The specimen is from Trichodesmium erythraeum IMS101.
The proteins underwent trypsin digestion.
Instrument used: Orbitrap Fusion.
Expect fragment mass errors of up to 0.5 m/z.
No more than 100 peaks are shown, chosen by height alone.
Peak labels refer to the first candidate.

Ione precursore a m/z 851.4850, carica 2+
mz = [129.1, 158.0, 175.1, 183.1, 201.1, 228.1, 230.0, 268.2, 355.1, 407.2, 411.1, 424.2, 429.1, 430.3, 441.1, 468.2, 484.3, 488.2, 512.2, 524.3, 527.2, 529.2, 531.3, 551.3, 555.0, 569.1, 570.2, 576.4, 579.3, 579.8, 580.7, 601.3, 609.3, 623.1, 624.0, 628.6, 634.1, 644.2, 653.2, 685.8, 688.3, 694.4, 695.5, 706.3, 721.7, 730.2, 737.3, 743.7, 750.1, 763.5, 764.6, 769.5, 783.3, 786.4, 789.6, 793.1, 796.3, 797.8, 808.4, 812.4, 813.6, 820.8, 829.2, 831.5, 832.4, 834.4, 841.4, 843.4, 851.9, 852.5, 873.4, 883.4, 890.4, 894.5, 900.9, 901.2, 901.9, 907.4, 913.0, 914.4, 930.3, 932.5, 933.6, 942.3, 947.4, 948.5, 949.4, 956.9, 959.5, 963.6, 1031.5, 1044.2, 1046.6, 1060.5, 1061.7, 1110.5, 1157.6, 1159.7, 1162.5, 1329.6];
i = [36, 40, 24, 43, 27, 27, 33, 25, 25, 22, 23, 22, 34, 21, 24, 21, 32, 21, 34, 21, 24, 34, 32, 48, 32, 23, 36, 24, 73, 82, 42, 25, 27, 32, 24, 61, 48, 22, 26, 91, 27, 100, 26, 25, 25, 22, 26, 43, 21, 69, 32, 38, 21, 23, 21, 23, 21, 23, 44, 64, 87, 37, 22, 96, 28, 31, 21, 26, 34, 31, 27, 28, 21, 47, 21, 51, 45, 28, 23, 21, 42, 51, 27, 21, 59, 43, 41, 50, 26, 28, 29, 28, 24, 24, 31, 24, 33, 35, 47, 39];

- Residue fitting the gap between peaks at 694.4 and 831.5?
  The gap amounts to 137.1; the matching residue is histidine (H) at residue mass 137.1.

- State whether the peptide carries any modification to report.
  No modifications to list.

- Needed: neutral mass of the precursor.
  First m/z − 1.00728, then × 2: 1700.955 Da.

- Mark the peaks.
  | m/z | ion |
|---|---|
| 175.1 | y(1) +R |
| 484.3 | y(4) +PVL |
| 694.4 | y(6) +PL |
| 831.5 | y(7) +H |
| 932.5 | y(8) +T |
| 623.1 | y(11)++ +AQL |
| 737.3 | y(13)++ +QT |
| 529.2 | b(5) |
| 579.3 | y(5)-H2O |
| 441.1 | b(4)-NH3 |
| 512.2 | b(5)-NH3 |
| 201.1 | a(2) |
| 695.5 | y(6) iso1 |
| 832.4 | y(7) iso1 |
| 933.6 | y(8) iso1 |

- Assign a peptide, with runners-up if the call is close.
  EVQTAQLTHPLPVLR - almost certain, 99%

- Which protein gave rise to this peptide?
  Peptidase M48, Ste24p (Tery_1907, Q114B2), residues 240 to 254.